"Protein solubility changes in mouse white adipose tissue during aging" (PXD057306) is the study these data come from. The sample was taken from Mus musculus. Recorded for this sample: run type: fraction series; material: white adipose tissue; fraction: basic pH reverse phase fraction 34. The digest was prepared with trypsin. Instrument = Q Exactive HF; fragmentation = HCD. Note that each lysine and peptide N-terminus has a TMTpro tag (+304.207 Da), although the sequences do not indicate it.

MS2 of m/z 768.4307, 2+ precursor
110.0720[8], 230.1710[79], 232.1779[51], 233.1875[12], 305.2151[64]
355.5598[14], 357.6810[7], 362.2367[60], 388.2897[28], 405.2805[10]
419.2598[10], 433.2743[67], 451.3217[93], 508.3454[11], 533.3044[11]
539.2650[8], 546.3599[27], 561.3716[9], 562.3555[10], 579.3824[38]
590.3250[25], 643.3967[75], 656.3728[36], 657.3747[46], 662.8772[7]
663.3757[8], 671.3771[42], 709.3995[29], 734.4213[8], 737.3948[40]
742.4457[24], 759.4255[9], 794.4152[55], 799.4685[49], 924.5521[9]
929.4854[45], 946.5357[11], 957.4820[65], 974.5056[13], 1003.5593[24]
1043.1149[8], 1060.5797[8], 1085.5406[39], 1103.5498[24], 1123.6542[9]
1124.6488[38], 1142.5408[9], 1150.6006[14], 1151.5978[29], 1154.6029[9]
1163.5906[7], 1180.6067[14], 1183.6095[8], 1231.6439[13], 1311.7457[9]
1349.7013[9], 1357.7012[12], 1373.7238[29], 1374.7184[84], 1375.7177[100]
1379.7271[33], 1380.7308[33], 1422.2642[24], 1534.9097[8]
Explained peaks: 451.3217 (y1+) | 957.4820 (b8+) | 305.2151 (intact tag) | 362.2367 (b1+) | 794.4152 (b7+) | 799.4685 (y4+) | 929.4854 (a8+) | 737.3948 (b6+) | 1085.5406 (b9+) | 579.3824 (y2+) | 709.3995 (a6+) | 590.3250 (b5+) | 742.4457 (y3+) | 1003.5593 (y6+) | 533.3044 (b4+) | 946.5357 (y5+) | 419.2598 (b2+) | 562.3555 (y2-NH3+) | 561.3716 (y2-H2O+) | 759.4255 (precursor-H2O++) | 1060.5797 (y7+)
Leading candidate: GGGGGFGYQK (confidence 99%)
PTMs: only the fixed ones; Elemental formula: C57[13C]14H108N14[15N]4O19; Precursor error: +5.2 ppm; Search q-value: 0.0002; Species: Mus musculus